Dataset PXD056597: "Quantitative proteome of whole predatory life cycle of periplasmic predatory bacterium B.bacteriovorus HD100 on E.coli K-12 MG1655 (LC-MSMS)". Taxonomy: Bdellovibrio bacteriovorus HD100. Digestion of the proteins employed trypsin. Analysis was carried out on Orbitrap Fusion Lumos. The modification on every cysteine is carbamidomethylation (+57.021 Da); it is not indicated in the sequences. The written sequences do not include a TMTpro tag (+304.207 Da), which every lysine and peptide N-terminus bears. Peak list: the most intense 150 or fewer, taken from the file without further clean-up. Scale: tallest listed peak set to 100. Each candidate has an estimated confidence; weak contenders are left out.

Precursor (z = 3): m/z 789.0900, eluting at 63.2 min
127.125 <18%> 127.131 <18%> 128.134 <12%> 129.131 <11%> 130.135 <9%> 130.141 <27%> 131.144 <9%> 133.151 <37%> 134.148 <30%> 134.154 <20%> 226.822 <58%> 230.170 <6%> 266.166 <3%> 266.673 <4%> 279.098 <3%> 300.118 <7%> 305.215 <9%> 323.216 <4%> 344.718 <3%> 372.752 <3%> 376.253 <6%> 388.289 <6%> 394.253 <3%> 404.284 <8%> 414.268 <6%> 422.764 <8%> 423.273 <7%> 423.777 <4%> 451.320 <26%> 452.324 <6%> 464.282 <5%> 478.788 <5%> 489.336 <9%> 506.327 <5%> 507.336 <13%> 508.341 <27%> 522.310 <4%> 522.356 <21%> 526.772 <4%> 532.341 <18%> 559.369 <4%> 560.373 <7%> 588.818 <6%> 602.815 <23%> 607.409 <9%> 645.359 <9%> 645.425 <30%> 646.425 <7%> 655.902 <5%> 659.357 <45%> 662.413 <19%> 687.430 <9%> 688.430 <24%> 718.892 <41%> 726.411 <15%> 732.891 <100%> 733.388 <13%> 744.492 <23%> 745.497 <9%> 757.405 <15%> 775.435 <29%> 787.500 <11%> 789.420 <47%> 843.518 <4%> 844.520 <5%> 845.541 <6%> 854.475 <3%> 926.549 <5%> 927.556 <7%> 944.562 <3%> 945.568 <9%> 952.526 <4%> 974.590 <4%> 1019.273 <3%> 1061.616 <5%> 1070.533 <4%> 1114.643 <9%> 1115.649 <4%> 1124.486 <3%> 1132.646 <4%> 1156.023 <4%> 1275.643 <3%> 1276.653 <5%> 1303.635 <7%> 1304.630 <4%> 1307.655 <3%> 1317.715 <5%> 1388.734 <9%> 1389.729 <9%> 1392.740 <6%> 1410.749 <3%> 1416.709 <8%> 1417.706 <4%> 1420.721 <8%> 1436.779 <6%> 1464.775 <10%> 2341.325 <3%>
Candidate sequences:
1. VQIVTESAYDTQGM[Oxidation]AK	99%
Chemical formula: C90[13C]14H171N21[15N]4O34S; Backbone bonds with an ion: 14 of 15; Protein's organism: Bdellovibrio bacteriovorus; Neutral mass: 2364.248 Da
Marked peaks:
451.32  y1
522.36  y2
726.41  y4
854.48  y5
1070.53  y7
404.28  b1
532.34  b2
645.43  b3
744.49  b4
845.54  b5
974.59  b6
1061.62  b7
1132.65  b8
1410.75  b10
662.41  y4-CH4SO
526.77  y7-H2O^2
1114.64  b8-H2O
1392.74  b10-H2O
305.22  cleaved tag
127.13  reporter
127.13  reporter
128.13  reporter
129.13  reporter
130.14  reporter
130.14  reporter
131.14  reporter
133.15  reporter
134.15  reporter
134.15  reporter
452.32  y1 13C
646.43  b3 13C
745.50  b4 13C
1115.65  b8-H2O 13C